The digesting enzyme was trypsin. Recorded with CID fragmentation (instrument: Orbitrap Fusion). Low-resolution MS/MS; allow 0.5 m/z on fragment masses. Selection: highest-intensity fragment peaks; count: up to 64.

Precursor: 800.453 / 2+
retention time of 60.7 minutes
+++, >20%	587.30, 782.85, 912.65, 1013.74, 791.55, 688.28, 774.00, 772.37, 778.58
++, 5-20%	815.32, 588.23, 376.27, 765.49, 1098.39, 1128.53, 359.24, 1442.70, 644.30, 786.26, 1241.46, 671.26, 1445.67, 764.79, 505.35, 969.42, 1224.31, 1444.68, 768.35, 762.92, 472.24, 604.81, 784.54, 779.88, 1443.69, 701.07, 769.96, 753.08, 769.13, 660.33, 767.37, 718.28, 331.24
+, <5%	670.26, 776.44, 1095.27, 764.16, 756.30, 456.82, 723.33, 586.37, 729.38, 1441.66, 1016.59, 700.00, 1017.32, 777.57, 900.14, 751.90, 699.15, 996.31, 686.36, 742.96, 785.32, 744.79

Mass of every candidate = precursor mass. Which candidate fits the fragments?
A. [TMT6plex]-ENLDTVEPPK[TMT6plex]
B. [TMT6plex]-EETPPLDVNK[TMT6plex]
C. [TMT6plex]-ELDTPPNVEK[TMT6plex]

[TMT6plex]-ELDTPPNVEK[TMT6plex], listed as C. For the b and y ions, the match counts are 7 for A, 5 for B and 18 for C.

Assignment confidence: firm, 99%
Fragment matches:
331.24 a1+
359.24 b1+
376.27 y1+
456.82 y6++
472.24 b2+
505.35 y2+
586.37 y3-H2O+
587.30 b3+
588.23 b3+ isotope
660.33 a4+
670.26 b4-H2O+
688.28 b4+
718.28 y4+
767.37 b5-H2O+
791.55 parent-H2O++
815.32 y5+
912.65 y6+
1013.74 y7+
1128.53 y8+
1241.46 y9+